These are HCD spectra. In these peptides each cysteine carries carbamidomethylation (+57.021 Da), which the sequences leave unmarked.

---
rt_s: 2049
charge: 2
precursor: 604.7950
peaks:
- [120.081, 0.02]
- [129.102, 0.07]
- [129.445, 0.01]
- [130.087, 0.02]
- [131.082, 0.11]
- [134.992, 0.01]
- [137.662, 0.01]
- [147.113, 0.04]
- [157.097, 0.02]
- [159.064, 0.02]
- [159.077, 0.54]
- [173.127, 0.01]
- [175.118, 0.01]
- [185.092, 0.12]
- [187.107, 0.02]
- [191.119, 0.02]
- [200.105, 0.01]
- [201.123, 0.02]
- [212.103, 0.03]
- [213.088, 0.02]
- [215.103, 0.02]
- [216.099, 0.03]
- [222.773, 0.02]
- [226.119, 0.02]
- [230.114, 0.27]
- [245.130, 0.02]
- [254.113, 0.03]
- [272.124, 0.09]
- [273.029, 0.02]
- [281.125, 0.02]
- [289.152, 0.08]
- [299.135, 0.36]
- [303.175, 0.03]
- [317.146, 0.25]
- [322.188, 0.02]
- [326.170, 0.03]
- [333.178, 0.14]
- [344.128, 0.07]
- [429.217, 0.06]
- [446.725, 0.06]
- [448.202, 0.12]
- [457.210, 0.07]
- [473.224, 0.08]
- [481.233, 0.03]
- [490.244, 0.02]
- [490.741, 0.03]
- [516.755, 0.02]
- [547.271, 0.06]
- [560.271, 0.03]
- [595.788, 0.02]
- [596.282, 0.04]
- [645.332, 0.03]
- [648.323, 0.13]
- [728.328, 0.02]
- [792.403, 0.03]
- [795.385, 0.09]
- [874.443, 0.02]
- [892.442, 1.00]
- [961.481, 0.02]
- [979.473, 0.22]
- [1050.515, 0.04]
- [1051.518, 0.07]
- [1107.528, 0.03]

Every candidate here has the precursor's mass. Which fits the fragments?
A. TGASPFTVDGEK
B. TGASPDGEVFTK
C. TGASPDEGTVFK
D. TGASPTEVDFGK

TGASPFTVDGEK, labeled A.

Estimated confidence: high
Labelled peaks: y8+ (892.442) | b2+ (159.077) | b4-H2O+ (299.135) | b3+ (230.114) | b4+ (317.146) | y9+ (979.473) | y3+ (333.178) | y6+ (648.323) | int. SP (185.092) | y4+ (448.202) | a2+ (131.082) | int. VDG (272.124) | y7+ (795.385) | a4+ (289.152) | y1-H2O+ (129.102) | y8++ (446.725) | y5+ (547.271) | y10+ (1050.515) | precursor-NH3++ (596.282) | y1+ (147.113) | int. PFTVD (560.271) | int. GAS (216.099) | b3-H2O+ (212.103) | y11+ (1107.528) | y9-H2O++ (481.233) | int. VD (215.103) | y10-H2O++ (516.755) | y9++ (490.244) | immonium F (120.081) | int. PF (245.130) | int. SP-CO (157.097) | y1-NH3+ (130.087) | int. TV (201.123) | precursor-H2O++ (595.788) | int. VD-CO (187.107) | int. TV-CO (173.127)